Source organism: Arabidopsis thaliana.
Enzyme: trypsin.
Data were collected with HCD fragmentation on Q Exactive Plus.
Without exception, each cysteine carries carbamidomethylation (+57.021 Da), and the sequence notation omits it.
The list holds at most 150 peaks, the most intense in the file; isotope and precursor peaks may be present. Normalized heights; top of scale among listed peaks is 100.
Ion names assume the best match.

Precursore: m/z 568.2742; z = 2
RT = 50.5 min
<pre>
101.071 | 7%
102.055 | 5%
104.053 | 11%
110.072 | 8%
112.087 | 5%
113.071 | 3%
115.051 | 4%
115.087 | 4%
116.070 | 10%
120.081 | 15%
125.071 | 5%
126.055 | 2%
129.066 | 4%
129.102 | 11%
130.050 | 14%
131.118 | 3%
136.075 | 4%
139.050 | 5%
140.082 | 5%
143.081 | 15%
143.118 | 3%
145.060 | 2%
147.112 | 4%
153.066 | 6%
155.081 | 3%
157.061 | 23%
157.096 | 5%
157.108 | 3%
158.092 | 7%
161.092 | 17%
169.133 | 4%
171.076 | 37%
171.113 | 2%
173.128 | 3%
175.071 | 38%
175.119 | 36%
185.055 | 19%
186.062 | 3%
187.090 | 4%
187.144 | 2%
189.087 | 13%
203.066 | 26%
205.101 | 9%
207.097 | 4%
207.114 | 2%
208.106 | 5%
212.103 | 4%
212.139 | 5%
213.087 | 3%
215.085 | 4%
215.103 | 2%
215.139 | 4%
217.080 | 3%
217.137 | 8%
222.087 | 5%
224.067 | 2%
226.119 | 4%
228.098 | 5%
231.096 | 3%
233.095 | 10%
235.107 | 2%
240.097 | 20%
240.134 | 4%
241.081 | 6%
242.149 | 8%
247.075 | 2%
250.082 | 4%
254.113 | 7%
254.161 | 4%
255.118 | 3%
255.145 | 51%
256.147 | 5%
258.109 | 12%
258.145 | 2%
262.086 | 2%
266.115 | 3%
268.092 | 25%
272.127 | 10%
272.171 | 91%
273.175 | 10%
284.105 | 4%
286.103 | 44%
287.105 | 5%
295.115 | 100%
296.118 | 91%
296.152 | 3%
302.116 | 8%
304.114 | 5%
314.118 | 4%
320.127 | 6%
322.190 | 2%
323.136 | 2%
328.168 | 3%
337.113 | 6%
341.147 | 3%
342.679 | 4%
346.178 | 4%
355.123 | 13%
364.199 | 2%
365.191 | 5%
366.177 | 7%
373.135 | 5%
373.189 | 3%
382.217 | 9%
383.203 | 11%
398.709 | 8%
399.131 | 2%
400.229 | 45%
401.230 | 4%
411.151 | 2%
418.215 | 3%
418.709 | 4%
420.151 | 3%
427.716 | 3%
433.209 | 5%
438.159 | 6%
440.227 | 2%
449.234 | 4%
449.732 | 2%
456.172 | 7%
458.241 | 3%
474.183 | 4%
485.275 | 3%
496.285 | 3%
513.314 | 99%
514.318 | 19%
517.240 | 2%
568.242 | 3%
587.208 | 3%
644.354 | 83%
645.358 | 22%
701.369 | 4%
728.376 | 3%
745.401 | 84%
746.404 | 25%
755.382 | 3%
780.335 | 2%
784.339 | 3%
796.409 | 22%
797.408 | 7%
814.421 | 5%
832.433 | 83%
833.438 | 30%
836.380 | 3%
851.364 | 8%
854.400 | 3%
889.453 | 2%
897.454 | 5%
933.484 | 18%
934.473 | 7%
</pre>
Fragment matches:
101.071 → Imm-Q
104.053 → Imm-M
112.087 → Imm-R-NH3
157.108 → y1-H2O
158.092 → y1-NH3
161.092 → int(ST-CO)
171.076 → int(ST-H2O)
175.071 → a2
175.119 → y1
185.055 → b2-H2O
189.087 → int(ST)
203.066 → b2
205.101 → int(TM-CO)
215.085 → int(TM-H2O)
226.119 → int(QP)
233.095 → int(TM)
242.149 → int(LQ)
254.161 → y2-H2O
255.145 → y2-NH3
256.147 → y2-NH3 M+1
272.171 → y2
273.175 → y2 M+1
286.103 → b3-H2O
287.105 → b3-H2O M+1
302.116 → int(STM-H2O)
304.114 → b3
320.127 → int(STM)
328.168 → int(TML-H2O)
346.178 → int(TML)
364.199 → y6-H2O^2+
373.135 → b4-H2O
373.189 → int(MLQ)
382.217 → y3-H2O
383.203 → y3-NH3
400.229 → y3
401.230 → y3 M+1
433.209 → int(STML)
458.241 → y8-H2O^2+
474.183 → b5-H2O
496.285 → y4-NH3
513.314 → y4
514.318 → y4 M+1
644.354 → y5
645.358 → y5 M+1
728.376 → y6-NH3
745.401 → y6
746.404 → y6 M+1
814.421 → y7-H2O
832.433 → y7
833.438 → y7 M+1
933.484 → y8
Match: DSTSTMLQPR (confident, 99%)
Modifications: none
Theoretical neutral mass: 1134.5339 Da
Precursor error: -0.1 ppm
Explained intensity: 60%
Bond coverage: 8 of 9
From protein: ATP synthase subunit beta, chloroplastic (atpB, P19366)
Protein positions: 369-378
Neutral mass: 1134.534 Da
Order not fixed by the main ion series: D1-S2